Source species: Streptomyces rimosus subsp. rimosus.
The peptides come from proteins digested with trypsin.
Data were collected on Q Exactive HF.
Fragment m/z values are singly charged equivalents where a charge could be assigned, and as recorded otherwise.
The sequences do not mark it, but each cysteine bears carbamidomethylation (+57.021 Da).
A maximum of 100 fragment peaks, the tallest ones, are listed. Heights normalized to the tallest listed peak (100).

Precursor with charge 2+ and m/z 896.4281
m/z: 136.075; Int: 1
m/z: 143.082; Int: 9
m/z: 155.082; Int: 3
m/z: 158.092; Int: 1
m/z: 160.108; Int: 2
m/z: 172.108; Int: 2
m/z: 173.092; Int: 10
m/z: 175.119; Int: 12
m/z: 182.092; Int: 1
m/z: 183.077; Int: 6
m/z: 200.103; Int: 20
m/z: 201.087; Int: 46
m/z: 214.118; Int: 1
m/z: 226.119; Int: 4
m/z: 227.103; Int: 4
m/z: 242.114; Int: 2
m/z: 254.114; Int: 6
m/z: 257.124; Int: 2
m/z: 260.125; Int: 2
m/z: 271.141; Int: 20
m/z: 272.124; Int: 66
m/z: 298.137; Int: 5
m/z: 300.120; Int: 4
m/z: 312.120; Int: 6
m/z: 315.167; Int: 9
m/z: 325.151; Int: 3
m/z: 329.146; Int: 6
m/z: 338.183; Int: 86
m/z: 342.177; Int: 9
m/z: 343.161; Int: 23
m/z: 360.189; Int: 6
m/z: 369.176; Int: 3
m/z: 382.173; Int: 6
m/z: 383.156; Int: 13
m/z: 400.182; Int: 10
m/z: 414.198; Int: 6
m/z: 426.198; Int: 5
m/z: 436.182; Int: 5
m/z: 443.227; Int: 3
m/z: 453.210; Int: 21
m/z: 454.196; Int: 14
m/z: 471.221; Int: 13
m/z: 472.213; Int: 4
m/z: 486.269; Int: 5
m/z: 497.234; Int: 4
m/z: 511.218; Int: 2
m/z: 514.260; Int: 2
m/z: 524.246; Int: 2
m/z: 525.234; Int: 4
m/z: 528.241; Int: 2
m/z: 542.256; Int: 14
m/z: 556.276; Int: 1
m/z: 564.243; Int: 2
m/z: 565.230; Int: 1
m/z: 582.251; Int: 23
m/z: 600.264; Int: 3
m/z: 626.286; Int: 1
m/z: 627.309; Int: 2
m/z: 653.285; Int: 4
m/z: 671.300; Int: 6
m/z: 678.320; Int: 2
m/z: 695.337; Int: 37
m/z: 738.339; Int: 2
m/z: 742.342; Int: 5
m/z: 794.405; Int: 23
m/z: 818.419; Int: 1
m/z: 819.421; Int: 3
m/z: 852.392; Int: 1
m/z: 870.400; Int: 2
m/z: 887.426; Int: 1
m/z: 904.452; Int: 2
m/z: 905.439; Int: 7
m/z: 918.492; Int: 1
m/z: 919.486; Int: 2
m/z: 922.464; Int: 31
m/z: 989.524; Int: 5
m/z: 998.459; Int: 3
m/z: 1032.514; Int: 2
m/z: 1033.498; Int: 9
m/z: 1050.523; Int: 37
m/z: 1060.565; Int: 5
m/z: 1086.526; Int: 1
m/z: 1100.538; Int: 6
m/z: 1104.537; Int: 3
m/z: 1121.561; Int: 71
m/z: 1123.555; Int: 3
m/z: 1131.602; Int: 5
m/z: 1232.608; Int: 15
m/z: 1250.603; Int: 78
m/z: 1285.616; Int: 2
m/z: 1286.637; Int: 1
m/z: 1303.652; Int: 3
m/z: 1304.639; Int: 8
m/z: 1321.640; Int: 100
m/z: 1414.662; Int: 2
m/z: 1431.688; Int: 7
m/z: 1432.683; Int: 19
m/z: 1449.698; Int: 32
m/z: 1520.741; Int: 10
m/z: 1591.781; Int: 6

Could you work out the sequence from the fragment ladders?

From precursor m/z 896.4281 and charge 2+, the neutral mass comes to 1790.842 Da.

Stepping through the y ions from the C-terminus, beginning from water plus a proton (19.018):
y1 175.119: +156.101 = R
y2 338.183: +163.064 = Y
y3 453.210: +115.027 = D
y4 582.251: +129.041 = E
y5 695.337: +113.086 = L/I
y6 794.405: +99.068 = V
y7 922.464: +128.059 = Q
y8 1050.523: +128.059 = Q
y9 1121.561: +71.038 = A
y10 1250.603: +129.042 = E
y11 1321.640: +71.037 = A
y12 1449.698: +128.058 = Q
y13 1520.741: +71.043 = A
y14 1591.781: +71.040 = A
From the last y ion up to MH+: 200.07 = possibly A + E (order not shown)

Series: b; read from: N-terminus; start: a proton (1.007):
b2 201.087: +200.080 = possibly A + E (order not shown)
b3 272.124: +71.037 = A
b4 343.161: +71.037 = A
b5 471.221: +128.060 = Q
b6 542.256: +71.035 = A
b7 671.300: +129.044 = E
b8 742.342: +71.042 = A
b9 870.400: +128.058 = Q
b10 998.459: +128.059 = Q

From these steps alone: <gap 200.080>AAQAEAQQVLEDYR. L = Leu or Ile.

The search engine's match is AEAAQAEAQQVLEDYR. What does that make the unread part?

200.080 = AE (calculated 200.080)
Calculated mass 1790.844 Da; observed 1790.842 Da.

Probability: 99%
Ions assigned: 1321.640: y11+; 338.183: y2+; 1250.603: y10+; 1121.561: y9+; 272.124: b3+; 201.087: b2+; 695.337: y5+; 1050.523: y8+; 1449.698: y12+; 922.464: y7+; 343.161: b4+; 794.405: y6+; 582.251: y4+; 453.210: y3+; 200.103: internal AQ; 271.141: internal AAQ; 1432.683: y12-NH3+; 542.256: b6+; 454.196: b5-NH3+; 471.221: b5+; 175.119: y1+; 400.182: internal EAAQ; 173.092: a2+; 1520.741: y13+; 1033.498: y8-NH3+; 143.082: internal AA; 315.167: a4+; 342.177: internal AAQA; 905.439: y7-NH3+; 1431.688: y12-H2O+; 671.300: b7+; 254.114: b3-H2O+; 329.146: internal QAE; 1591.781: y14+; 183.077: b2-H2O+; 436.182: y3-NH3+; 742.342: b8+; 653.285: b7-H2O+; 525.234: b6-NH3+; 1104.537: y9-NH3+; 325.151: b4-H2O+; 443.227: a5+; 998.459: b10+; 904.452: y7-H2O+; 514.260: a6+; 1032.514: y8-H2O+; 564.243: y4-H2O+; 172.108: internal AQ-CO; 524.246: b6-H2O+; 870.400: b9+; 257.124: internal QQ; 158.092: y1-NH3+; 852.392: b9-H2O+; 565.230: y4-NH3+; 136.075: Imm-Y; 887.426: precursor-H2O++